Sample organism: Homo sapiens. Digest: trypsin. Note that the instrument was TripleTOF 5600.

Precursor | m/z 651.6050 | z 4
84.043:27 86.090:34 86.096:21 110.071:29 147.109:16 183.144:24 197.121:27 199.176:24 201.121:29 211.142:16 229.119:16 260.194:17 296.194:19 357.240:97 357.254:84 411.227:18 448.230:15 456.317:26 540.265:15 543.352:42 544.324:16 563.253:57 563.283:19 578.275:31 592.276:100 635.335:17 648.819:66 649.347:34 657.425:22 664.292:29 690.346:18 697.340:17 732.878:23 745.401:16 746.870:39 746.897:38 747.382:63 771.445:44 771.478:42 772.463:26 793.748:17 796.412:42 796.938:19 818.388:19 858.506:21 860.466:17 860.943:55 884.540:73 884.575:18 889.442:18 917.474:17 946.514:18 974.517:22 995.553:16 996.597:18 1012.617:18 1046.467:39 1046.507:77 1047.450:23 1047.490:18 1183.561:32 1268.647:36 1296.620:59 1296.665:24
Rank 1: RYQDTPGVEHIPVVQIDLSVPLK - secure, 99%
PTMs: none
Calculated monoisotopic mass: 2602.4119 Da
Intensity explained: 48%
Bond coverage: 16 of 22
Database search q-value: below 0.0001
Species: Homo sapiens
Neutral mass: 2602.391 Da
Annotated peaks:
| m/z | ion |
|---|---|
| 86.096 | immonium L/I |
| 110.071 | immonium H |
| 201.121 | int LS |
| 211.142 | int IP |
| 229.119 | int VE |
| 260.194 | y2 |
| 296.194 | int PVV |
| 357.254 | y3 |
| 448.230 | b3 |
| 456.317 | y4 |
| 543.352 | y5 |
| 563.253 | b4 |
| 592.276 | b10 2+ |
| 648.819 | b11 2+ |
| 664.292 | b5 |
| 697.340 | b12 2+ |
| 746.870 | b13 2+ |
| 796.412 | b14 2+ |
| 818.388 | b7 |
| 884.540 | y8 |
| 974.517 | b17 2+ |
| 1012.617 | y9 |
| 1046.507 | b9 |
| 1183.561 | b10 |
| 1296.620 | b11 |